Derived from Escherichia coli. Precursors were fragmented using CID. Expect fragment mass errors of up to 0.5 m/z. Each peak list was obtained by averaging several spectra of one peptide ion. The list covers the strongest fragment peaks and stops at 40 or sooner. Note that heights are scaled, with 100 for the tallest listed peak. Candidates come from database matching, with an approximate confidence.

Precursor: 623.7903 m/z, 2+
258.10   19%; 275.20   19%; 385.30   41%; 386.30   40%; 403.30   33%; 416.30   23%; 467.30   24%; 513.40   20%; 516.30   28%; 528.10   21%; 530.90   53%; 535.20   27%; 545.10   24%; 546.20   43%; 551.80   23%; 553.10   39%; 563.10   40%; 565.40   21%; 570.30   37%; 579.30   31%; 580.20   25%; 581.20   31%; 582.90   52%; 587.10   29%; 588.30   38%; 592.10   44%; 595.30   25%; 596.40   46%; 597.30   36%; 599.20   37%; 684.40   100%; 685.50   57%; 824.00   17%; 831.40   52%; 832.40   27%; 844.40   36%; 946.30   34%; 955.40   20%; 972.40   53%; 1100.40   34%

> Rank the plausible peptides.
ADNDM[Oxidation]APLQQK, high

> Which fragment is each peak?
684.40,y6
685.50,y6 M+1
530.90,y9²⁺
972.40,b9
831.40,y7
385.30,y3-H2O
563.10,b5
588.30,y10²⁺
844.40,b8
1100.40,b10
946.30,y8
403.30,y3
516.30,y4
535.20,a5
832.40,y7 M+1
595.30,y5-H2O
545.10,b5-H2O
416.30,b4 or y7²⁺
955.40,b9-NH3
275.20,y2
258.10,y2-NH3

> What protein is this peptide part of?
Uncharacterized protein YhhM (yhhM, P37615), residues 31 to 41.

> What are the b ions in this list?
b5, b8, b9 and b10.

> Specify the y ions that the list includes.
y2, y3, y4, y6, y7, y8, y9 and y10.